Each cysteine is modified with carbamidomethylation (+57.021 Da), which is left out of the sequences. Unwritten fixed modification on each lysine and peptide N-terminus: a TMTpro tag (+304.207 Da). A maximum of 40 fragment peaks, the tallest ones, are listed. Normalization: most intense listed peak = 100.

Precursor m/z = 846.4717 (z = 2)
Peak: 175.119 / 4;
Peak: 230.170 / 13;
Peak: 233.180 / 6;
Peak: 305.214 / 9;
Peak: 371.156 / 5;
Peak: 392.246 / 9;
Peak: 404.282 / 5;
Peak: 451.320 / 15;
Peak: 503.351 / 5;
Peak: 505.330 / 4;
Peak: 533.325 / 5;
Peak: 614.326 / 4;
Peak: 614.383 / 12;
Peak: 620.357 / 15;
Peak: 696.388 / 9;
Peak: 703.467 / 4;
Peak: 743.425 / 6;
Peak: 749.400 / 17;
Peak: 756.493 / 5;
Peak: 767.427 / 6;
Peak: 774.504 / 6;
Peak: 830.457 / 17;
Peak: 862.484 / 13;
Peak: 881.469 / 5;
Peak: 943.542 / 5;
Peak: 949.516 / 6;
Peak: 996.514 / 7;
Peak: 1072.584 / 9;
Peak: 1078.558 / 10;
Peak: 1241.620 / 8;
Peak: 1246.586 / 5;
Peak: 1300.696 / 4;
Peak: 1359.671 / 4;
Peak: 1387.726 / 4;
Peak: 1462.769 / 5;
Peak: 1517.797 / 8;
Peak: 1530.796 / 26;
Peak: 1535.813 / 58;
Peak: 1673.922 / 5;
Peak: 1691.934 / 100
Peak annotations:
305.21  whole tag
392.25  b1
451.32  y1
505.33  b2
614.38  y2
620.36  b3
743.43  y3
749.40  b4
830.46  y4
862.48  b5
943.54  y5
949.52  b6
1072.58  y6
1078.56  b7
1241.62  b8
1300.70  y8
1691.93  precursor
Peptide call: SLDEISEYK (0.99)
Formula: C63[13C]14H124N12[15N]4O25 | Mass error: +0.8 ppm | Share of listed intensity explained: 56% | Bond coverage: 8 of 8 | Protein: Xin actin-binding repeat-containing protein 2 (XIRP2, A0A9F2R0K0) | Location: 950-958 | Taxon: Python bivittatus | Order not fixed by the main ion series: none

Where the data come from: Taxonomy: Python bivittatus. Sample details: material: heart ventricle tissue; mixed: pooled feeding timepoints (TMT multiplex). The peptides come from proteins digested with trypsin. Tandem mass spectra were obtained on Q Exactive HF-X. Note that fragments of known charge are reported as if singly charged.